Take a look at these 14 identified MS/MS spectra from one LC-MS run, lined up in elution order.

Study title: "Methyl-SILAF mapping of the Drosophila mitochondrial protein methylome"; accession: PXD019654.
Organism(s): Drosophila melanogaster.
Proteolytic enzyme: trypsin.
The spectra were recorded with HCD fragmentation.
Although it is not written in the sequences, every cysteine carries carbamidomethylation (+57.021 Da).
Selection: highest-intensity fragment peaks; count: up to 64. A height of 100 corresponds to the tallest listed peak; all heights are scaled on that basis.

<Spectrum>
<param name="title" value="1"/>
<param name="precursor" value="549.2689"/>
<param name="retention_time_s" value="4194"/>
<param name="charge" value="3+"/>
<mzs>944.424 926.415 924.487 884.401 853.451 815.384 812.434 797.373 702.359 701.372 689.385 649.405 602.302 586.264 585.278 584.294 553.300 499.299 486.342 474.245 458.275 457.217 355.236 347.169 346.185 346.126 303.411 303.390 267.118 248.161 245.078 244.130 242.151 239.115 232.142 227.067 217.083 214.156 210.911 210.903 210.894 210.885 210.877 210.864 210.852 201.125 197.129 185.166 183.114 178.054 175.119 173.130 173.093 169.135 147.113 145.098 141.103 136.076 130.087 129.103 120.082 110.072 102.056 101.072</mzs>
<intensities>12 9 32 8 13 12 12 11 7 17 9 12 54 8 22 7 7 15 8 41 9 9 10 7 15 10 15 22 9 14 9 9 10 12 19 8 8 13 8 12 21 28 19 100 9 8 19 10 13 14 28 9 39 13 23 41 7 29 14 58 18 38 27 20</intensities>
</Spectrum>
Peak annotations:
m/z 175.119: y1 +R
m/z 232.142: y2 +G
m/z 346.185: y3 +N
m/z 474.245: y4 +Q
m/z 602.302: y5 +Q
m/z 701.372: y6 +V
m/z 242.151: b2 +QI
m/z 355.236: b3 +L
m/z 815.384: b7
m/z 944.424: b8 +E
m/z 457.217: y4-NH3
m/z 585.278: y5-NH3
m/z 553.300: b5-H2O
m/z 797.373: b7-H2O
m/z 926.415: b8-H2O
m/z 101.072: a1
m/z 214.156: a2
m/z 346.126: internal SEE
m/z 102.056: imm(E)
Leading candidate: QILSEEDEVQQNGR with an M+1 precursor
Assignment confidence: confident
Theoretical neutral mass: 1643.7751 Da
Bonds covered: 9 of 13

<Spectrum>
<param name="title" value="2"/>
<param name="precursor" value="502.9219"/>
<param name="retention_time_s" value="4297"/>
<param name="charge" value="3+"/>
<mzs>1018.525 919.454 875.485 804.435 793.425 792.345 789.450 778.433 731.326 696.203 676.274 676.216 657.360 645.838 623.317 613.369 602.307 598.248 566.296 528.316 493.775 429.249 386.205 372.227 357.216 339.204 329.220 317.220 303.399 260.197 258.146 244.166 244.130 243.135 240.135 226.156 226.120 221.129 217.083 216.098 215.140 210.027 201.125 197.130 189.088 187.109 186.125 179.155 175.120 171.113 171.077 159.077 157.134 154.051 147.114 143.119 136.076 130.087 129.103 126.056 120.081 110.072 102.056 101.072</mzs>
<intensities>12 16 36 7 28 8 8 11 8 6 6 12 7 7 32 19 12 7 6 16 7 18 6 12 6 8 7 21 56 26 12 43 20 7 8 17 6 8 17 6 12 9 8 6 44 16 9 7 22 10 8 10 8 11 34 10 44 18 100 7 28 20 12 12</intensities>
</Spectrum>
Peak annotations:
m/z 147.114: y1 +K
m/z 244.166: y2 +P
m/z 372.227: y3 +Q
m/z 429.249: y4 +G
m/z 528.316: y5 +V
m/z 657.360: y6 +E
m/z 804.435: y7 +F
m/z 919.454: y8 +D
m/z 1018.525: y9 +V
m/z 645.838: y12^2+ +SGK
m/z 217.083: b2 +SE
m/z 129.103: y1-H2O
m/z 130.087: y1-NH3
m/z 226.156: y2-H2O
m/z 189.088: a2
m/z 101.072: imm(Q)
m/z 102.056: imm(E)
m/z 120.081: imm(F)
Leading candidate: SESGKVDFEVGQPK
Assignment confidence: confident
Theoretical neutral mass: 1505.7362 Da
Bonds covered: 10 of 13

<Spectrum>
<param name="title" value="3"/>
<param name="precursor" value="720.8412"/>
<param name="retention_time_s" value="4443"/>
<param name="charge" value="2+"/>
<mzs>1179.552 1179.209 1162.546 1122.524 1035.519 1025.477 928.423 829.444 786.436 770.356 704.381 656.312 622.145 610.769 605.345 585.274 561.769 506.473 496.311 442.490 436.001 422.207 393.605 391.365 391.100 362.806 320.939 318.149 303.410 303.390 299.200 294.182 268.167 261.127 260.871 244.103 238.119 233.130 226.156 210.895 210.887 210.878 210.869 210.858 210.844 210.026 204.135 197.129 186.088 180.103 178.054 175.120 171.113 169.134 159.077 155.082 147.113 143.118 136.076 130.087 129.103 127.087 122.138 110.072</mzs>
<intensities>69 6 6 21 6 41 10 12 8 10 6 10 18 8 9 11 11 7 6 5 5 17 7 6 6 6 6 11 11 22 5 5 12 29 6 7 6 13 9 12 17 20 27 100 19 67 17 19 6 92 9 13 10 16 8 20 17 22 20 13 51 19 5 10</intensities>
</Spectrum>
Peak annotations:
m/z 147.113: y1 +K
m/z 204.135: y2 +G
m/z 422.207: y4 +SM
m/z 585.274: y5 +Y
m/z 656.312: y6 +A
m/z 770.356: y7 +N
m/z 928.423: y9 +SA
m/z 1025.477: y10 +P
m/z 1122.524: y11 +P
m/z 561.769: y11^2+
m/z 1179.552: y12 +G
m/z 261.127: b2 +LM[Oxidation]
m/z 318.149: b3 +G
m/z 129.103: y1-H2O
m/z 130.087: y1-NH3
m/z 197.129: b2-CH4SO
m/z 233.130: a2
m/z 136.076: imm(Y)
Leading candidate: LM[Oxidation]GPPSANAYSMGK with an M+1 precursor
Assignment confidence: confident
Theoretical neutral mass: 1438.6585 Da
Bonds covered: 10 of 13

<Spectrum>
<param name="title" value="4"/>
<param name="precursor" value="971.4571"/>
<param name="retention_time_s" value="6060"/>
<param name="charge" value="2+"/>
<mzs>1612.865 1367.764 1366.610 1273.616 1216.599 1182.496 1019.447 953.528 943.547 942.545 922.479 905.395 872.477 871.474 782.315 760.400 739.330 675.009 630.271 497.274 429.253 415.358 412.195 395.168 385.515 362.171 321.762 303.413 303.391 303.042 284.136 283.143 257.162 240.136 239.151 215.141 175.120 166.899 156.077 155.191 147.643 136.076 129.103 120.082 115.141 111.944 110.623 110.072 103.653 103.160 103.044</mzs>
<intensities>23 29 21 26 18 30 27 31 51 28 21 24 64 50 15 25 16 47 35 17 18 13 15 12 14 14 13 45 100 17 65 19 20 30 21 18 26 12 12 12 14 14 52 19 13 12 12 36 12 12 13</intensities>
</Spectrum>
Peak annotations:
m/z 284.136: y2 +HQ
m/z 412.195: y3 +Q
m/z 630.271: y5 +SM
m/z 905.395: y7 +FQ
m/z 1019.447: y8 +N
m/z 1182.496: y9 +Y
m/z 1366.610: y11 +AI
m/z 257.162: b2 +KQ
m/z 760.400: b7
m/z 395.168: y3-NH3
m/z 239.151: b2-H2O
m/z 240.136: b2-NH3
m/z 110.072: imm(H)
m/z 120.082: imm(F)
m/z 136.076: imm(Y)
Leading candidate: KQFGDAIYNFQSMQHQ
Assignment confidence: confident
Theoretical neutral mass: 1940.8839 Da
Bonds covered: 8 of 15

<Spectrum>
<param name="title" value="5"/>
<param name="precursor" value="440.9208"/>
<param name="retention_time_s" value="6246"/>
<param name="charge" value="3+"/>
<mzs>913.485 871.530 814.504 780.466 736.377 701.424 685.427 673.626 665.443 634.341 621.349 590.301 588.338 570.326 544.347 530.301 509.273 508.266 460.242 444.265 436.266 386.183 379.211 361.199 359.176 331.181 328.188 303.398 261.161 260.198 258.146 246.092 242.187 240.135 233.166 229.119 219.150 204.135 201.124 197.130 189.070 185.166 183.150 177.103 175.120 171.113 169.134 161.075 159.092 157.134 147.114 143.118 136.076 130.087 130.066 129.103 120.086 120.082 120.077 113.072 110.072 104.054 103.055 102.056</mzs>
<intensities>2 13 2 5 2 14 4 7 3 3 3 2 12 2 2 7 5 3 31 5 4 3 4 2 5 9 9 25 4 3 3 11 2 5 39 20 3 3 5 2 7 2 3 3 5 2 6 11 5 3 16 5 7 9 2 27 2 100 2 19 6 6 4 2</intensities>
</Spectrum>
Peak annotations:
m/z 147.114: y1 +K
m/z 460.242: y4 +PSE
m/z 588.338: y5 +K
m/z 701.424: y6 +L
m/z 814.504: y7 +L
m/z 871.530: y8 +G
m/z 436.266: y8^2+
m/z 530.301: y10^2+ +GM
m/z 261.161: b2 +FI
m/z 129.103: y1-H2O
m/z 130.087: y1-NH3
m/z 258.146: y2-H2O
m/z 570.326: y5-H2O
m/z 233.166: a2
m/z 143.118: internal IG-CO
m/z 161.075: internal GM-CO
m/z 171.113: internal IG
m/z 189.070: internal GM
m/z 242.187: internal LK
m/z 246.092: internal GMG
m/z 359.176: internal IGMG
m/z 102.056: imm(E)
m/z 104.054: imm(M)
m/z 120.082: imm(F)
Leading candidate: FIGMGLLKPSEK with an M+1 precursor
Assignment confidence: confident
Theoretical neutral mass: 1318.7319 Da
Bonds covered: 7 of 11

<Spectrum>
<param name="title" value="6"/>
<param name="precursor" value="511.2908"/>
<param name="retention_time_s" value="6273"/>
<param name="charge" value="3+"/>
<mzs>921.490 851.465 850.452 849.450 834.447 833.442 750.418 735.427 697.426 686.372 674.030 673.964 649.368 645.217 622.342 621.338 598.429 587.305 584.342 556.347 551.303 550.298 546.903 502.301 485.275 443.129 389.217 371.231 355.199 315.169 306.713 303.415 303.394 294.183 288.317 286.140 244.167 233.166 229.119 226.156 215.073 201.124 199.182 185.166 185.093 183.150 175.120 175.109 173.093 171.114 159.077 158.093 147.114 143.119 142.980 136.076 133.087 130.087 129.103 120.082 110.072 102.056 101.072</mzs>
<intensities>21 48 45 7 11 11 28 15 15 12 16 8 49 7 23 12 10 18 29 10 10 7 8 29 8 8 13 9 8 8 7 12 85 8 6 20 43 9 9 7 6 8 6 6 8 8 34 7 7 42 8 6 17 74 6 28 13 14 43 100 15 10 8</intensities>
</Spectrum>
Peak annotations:
m/z 147.114: y1 +K
m/z 244.167: y2 +P
m/z 587.305: y5 +DEV
m/z 686.372: y6 +V
m/z 833.442: y7 +F
m/z 371.231: b3 +KLE
m/z 485.275: b5 +GG
m/z 584.342: b6 +V
m/z 697.426: b7 +I
m/z 129.103: y1-H2O
m/z 130.087: y1-NH3
m/z 226.156: y2-H2O
m/z 556.347: a6
m/z 102.056: imm(E)
m/z 120.082: imm(F)
m/z 834.447: y7 isotope
Leading candidate: KLEGGVIFVDEVPK with an M+2 precursor
Assignment confidence: probable
Theoretical neutral mass: 1528.8501 Da
Bonds covered: 8 of 13

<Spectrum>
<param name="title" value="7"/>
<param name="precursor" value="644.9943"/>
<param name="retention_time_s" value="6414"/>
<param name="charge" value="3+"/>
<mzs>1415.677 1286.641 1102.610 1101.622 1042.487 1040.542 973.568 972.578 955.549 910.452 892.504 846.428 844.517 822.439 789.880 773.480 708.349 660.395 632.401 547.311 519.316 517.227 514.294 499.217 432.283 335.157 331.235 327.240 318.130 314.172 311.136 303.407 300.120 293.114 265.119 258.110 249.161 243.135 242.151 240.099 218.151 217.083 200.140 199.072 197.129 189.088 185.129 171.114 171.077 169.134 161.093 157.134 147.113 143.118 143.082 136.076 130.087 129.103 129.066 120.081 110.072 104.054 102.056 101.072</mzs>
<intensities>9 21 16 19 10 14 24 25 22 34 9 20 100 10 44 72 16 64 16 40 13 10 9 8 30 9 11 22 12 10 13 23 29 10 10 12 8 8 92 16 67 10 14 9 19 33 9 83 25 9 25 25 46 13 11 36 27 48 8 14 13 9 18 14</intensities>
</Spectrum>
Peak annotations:
m/z 147.113: y1 +K
m/z 218.151: y2 +A
m/z 331.235: y3 +I
m/z 432.283: y4 +T
m/z 519.316: y5 +S
m/z 632.401: y6 +L
m/z 1415.677: y13
m/z 708.349: y13^2+
m/z 789.880: y14^2+ +Y
m/z 846.428: y15^2+ +I
m/z 910.452: y17^2+ +GA
m/z 171.114: b2 +IG
m/z 242.151: b3 +A
m/z 1042.487: b10
m/z 129.103: y1-H2O
m/z 130.087: y1-NH3
m/z 200.140: y2-H2O
m/z 143.118: a2
m/z 499.217: internal AIYE[Cation:Na]
m/z 101.072: imm(Q)
m/z 104.054: imm(M)
m/z 136.076: imm(Y)
Leading candidate: IGAIYEGTTNMQLSTIAK, carrying a sodium ion in place of a proton (+21.982 Da) at an undetermined site
Assignment confidence: probable

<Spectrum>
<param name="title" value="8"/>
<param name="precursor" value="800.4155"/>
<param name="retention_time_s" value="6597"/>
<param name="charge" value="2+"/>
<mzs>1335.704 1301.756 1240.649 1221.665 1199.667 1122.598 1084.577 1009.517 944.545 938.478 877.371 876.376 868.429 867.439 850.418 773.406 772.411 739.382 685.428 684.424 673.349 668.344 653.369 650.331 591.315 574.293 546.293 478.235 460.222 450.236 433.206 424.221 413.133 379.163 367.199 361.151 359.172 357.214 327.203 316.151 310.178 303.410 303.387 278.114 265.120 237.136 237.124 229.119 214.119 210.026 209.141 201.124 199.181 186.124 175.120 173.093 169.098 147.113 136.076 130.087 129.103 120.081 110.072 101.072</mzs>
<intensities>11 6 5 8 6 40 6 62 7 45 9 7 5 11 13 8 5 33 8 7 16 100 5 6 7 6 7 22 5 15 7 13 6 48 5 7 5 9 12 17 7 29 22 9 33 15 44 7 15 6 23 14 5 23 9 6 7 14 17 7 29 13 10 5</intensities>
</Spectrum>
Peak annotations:
m/z 147.113: y1 +K
m/z 310.178: y2 +Y
m/z 367.199: y3 +G
m/z 424.221: y4 +G
m/z 668.344: y6 +PF
m/z 739.382: y7 +A
m/z 867.439: y8 +Q
m/z 938.478: y9 +A
m/z 1009.517: y10 +A
m/z 1122.598: y11 +L
m/z 1221.665: y12 +V
m/z 1335.704: y13 +N
m/z 265.120: b2 +TY
m/z 379.163: b3 +N
m/z 478.235: b4 +V
m/z 591.315: b5 +L
m/z 129.103: y1-H2O
m/z 130.087: y1-NH3
m/z 850.418: y8-NH3
m/z 361.151: b3-H2O
m/z 460.222: b4-H2O
m/z 574.293: b5-NH3
m/z 237.124: a2
m/z 450.236: a4
m/z 169.098: internal AP
m/z 186.124: internal NV-CO
m/z 214.119: internal NV
m/z 278.114: internal YN
m/z 327.203: internal NVL
m/z 359.172: internal PFGG
m/z 101.072: imm(Q)
m/z 120.081: imm(F)
m/z 136.076: imm(Y)
Leading candidate: TYNVLAAQAPFGGYK
Assignment confidence: confident
Theoretical neutral mass: 1598.8093 Da
Bonds covered: 12 of 14

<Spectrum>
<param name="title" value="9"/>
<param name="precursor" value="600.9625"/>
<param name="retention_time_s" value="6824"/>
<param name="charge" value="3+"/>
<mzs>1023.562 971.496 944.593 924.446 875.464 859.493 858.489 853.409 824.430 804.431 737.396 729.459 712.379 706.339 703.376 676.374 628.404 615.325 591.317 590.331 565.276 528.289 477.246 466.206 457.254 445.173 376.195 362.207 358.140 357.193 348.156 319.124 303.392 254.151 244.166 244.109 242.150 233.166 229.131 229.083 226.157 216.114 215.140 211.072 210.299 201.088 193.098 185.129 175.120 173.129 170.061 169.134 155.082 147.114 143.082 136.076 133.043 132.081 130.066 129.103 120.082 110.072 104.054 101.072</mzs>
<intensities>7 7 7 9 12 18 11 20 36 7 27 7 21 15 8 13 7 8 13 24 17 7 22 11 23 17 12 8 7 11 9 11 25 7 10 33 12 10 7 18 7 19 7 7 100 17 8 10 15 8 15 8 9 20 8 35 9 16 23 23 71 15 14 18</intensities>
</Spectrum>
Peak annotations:
m/z 147.114: y1 +K
m/z 362.207: y3 +QS
m/z 591.317: y5 +TQ
m/z 706.339: y6 +D
m/z 853.409: y7 +F
m/z 924.446: y8 +A
m/z 244.109: b2 +GW
m/z 357.193: b3 +L
m/z 129.103: y1-H2O
m/z 216.114: a2
m/z 242.150: internal LAG
m/z 101.072: imm(Q)
m/z 120.082: imm(F)
m/z 136.076: imm(Y)
Leading candidate: GWLAGYQTAFDTQQSK
Assignment confidence: confident
Theoretical neutral mass: 1799.8479 Da
Bonds covered: 8 of 15

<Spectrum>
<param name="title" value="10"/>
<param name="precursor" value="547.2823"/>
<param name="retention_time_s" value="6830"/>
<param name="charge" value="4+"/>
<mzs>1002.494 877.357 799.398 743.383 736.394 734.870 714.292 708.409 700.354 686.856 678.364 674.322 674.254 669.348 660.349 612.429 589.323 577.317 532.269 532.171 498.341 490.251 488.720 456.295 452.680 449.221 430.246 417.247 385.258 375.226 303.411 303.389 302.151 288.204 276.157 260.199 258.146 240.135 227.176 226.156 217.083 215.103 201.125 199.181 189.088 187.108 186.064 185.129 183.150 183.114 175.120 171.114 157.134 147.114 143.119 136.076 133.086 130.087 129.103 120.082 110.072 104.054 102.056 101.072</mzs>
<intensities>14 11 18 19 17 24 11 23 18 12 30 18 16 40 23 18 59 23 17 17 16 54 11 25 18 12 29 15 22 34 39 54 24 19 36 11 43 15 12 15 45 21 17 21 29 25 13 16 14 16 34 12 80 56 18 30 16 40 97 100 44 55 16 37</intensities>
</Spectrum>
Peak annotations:
m/z 147.114: y1 +K
m/z 276.157: y2 +E
m/z 375.226: y3 +V
m/z 490.251: y4 +D
m/z 589.323: y5 +V
m/z 226.156: b2 +KP
m/z 430.246: b4 +GF
m/z 577.317: b5 +F
m/z 678.364: b6 +T
m/z 669.348: b11^2+
m/z 734.870: b12^2+ +M
m/z 129.103: y1-H2O
m/z 130.087: y1-NH3
m/z 258.146: y2-H2O
m/z 700.354: y6-NH3
m/z 133.086: b3-H2O^2+
m/z 660.349: b6-H2O
m/z 302.151: internal PGF
m/z 449.221: internal PGFF
m/z 532.269: internal RPFM
m/z 101.072: imm(Q)
m/z 102.056: imm(E)
m/z 104.054: imm(M)
m/z 120.082: imm(F)
Leading candidate: KPGFFTMQRPFMQVDVEK with an M+1 precursor
Assignment confidence: confident
Theoretical neutral mass: 2184.0860 Da
Bonds covered: 11 of 17

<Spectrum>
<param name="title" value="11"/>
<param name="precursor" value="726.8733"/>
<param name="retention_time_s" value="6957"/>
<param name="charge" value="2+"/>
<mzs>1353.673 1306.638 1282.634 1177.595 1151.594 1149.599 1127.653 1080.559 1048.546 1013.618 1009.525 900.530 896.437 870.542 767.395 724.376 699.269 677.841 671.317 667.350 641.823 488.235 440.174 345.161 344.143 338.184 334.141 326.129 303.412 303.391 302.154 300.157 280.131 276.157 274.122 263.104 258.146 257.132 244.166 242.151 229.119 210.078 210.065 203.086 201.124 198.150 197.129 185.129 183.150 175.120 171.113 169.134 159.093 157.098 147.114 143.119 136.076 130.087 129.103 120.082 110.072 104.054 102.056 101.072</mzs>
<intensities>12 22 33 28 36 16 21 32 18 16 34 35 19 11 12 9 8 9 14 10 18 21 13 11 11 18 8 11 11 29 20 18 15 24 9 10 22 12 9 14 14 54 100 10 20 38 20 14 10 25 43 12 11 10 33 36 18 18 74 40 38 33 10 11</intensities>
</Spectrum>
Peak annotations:
m/z 147.114: y1 +K
m/z 276.157: y2 +E
m/z 767.395: y6
m/z 896.437: y7 +E
m/z 1009.525: y8 +L
m/z 1080.559: y9 +A
m/z 1151.594: y10 +A
m/z 1282.634: y11 +M
m/z 641.823: y11^2+
m/z 1353.673: y12 +A
m/z 171.113: b2 +VA
m/z 302.154: b3 +M
m/z 1177.595: b11
m/z 1306.638: b12 +E
m/z 129.103: y1-H2O
m/z 130.087: y1-NH3
m/z 258.146: y2-H2O
m/z 143.119: a2
m/z 1149.599: a11
m/z 274.122: internal AMA
m/z 345.161: internal AMAA
m/z 101.072: imm(Q)
m/z 102.056: imm(E)
m/z 104.054: imm(M)
Leading candidate: VAMAALEVLQEEK + a sodium ion in place of a proton (+21.982 Da) (site open)
Assignment confidence: probable

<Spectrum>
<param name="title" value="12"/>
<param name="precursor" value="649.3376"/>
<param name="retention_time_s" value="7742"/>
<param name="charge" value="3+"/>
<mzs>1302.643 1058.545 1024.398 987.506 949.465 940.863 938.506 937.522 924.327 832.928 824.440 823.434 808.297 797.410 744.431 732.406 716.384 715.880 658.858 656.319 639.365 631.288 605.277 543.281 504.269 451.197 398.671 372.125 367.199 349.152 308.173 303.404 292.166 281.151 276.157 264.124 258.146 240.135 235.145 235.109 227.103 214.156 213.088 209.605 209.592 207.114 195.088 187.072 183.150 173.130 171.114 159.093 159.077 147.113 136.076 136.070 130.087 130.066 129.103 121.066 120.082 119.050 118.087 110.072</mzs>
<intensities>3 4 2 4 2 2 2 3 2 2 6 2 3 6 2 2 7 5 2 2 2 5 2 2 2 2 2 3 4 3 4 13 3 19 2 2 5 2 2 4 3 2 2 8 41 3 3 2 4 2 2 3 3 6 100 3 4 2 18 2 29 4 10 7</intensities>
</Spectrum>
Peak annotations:
m/z 118.087: y1 +V
m/z 281.151: y2 +Y
m/z 292.166: b2 +YK
m/z 938.506: b8
m/z 658.858: b12^2+
m/z 715.880: b13^2+ +N
m/z 797.410: b14^2+ +Y
m/z 832.928: b15^2+ +A
m/z 171.114: internal IG
m/z 195.088: internal GH
m/z 207.114: internal YA-CO
m/z 235.109: internal YA
m/z 308.173: internal IGH
m/z 349.152: internal ANY
m/z 110.072: imm(H)
m/z 120.082: imm(F)
m/z 136.076: imm(Y)
m/z 716.384: b13^2+ isotope
Leading candidate: YKDSIAFIGHIANYAYV with an M+1 precursor
Assignment confidence: probable
Theoretical neutral mass: 1943.9781 Da
Bonds covered: 7 of 16

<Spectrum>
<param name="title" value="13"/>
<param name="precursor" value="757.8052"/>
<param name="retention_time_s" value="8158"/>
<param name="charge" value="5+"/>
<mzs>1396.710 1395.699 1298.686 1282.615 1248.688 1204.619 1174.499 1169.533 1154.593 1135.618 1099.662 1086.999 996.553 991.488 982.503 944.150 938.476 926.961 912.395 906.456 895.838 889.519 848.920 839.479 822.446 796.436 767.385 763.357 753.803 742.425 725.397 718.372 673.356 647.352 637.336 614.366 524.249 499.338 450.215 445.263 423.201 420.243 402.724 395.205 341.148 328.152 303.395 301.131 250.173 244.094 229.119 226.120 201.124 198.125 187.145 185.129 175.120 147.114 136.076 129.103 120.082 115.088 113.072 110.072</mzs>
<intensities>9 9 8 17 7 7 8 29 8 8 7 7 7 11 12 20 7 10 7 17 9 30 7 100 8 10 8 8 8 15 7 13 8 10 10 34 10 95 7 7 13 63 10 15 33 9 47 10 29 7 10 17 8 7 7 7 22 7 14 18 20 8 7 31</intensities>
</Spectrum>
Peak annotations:
m/z 175.120: y1 +R
m/z 499.338: y4 +PVK
m/z 250.173: y4^2+
m/z 614.366: y5 +D
m/z 742.425: y6 +Q
m/z 839.479: y7 +P
m/z 420.243: y7^2+
m/z 796.436: y20^3+
m/z 229.119: b2 +ID
m/z 423.201: b4 +GH
m/z 524.249: b5 +T
m/z 637.336: b6 +L
m/z 912.395: b8 +CD
m/z 1169.533: b11 +SVA
m/z 1282.615: b12 +I
m/z 1395.699: b13 +I
m/z 906.456: b24^3+
m/z 944.150: b25^3+ +L
m/z 725.397: y6-NH3
m/z 822.446: y7-NH3
m/z 201.124: a2
m/z 395.205: a4
m/z 753.803: prec-NH3^5+
m/z 185.129: internal AI
m/z 198.125: internal PQ-CO
m/z 226.120: internal PQ
m/z 244.094: internal QD
m/z 301.131: internal HY
m/z 341.148: internal PQD
m/z 110.072: imm(H)
m/z 136.076: imm(Y)
m/z 1396.710: b13 isotope
Leading candidate: IDGHTLCDSVAIIHYLEETRPQPALLPQDPVKR with an M+3 precursor
Assignment confidence: probable
Theoretical neutral mass: 3780.9621 Da
Bonds covered: 15 of 32

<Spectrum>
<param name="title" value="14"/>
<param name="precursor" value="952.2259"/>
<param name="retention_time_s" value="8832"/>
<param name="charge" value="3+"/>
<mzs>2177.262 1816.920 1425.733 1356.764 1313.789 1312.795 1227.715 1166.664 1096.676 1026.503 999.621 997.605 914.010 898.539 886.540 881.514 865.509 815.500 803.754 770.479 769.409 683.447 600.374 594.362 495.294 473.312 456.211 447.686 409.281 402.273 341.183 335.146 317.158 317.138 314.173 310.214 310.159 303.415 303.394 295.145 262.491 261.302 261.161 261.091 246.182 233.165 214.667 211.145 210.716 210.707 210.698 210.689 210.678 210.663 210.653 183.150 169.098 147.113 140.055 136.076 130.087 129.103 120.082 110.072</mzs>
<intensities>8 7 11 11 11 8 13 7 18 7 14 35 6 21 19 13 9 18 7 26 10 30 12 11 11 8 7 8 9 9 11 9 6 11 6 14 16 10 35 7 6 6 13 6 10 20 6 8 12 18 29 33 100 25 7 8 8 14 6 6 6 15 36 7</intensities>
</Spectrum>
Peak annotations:
m/z 147.113: y1 +K
m/z 246.182: y2 +V
m/z 600.374: y6
m/z 815.500: y8 +SK
m/z 886.540: y9 +A
m/z 999.621: y10 +I
m/z 1312.795: y13 +AEL
m/z 261.161: b2 +LF
m/z 129.103: y1-H2O
m/z 130.087: y1-NH3
m/z 233.165: a2
m/z 120.082: imm(F)
m/z 1313.789: y13 isotope
Leading candidate: LFPDKDSLLTGALAVAELIASKSPVAVK with an M+1 precursor
Assignment confidence: probable
Theoretical neutral mass: 2852.6263 Da
Bonds covered: 8 of 27